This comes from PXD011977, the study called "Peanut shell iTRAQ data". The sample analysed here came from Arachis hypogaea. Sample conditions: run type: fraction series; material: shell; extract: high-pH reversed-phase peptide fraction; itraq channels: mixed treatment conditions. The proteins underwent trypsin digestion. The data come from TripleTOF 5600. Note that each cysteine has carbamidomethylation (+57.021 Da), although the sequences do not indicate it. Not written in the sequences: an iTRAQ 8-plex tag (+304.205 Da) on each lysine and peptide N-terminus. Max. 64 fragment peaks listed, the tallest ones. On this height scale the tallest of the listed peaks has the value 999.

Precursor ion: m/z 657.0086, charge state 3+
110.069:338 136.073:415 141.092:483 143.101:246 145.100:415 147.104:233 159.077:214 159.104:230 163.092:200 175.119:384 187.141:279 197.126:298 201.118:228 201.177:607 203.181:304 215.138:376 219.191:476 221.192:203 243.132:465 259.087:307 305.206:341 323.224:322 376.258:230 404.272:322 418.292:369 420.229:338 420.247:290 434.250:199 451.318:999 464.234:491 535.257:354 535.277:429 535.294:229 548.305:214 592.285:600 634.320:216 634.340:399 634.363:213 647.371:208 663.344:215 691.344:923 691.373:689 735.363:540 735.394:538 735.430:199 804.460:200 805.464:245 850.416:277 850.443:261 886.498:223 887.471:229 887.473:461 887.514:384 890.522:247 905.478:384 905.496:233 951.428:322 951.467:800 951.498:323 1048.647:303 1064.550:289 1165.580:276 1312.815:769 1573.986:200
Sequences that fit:
  DN[+0.9840]GVITITDTGIGMTR [0.99]
Formula: C75[13C]7H141N22[15N]O30S | Calculated mass: 1968.0141 Da | Share of listed intensity explained: 28%
Ions assigned: 175.119 y1+ | 420.247 b1+ | 464.234 y4+ | 535.257 b2+ | 592.285 b3+ | 634.340 y6+ | 691.344 b4+ | 735.394 y7+ | 804.460 b5+ | 850.416 y8+ | 887.473 b6-H2O+ | 905.496 b6+ | 951.467 y9+ | 1064.550 y10+ | 1165.580 y11+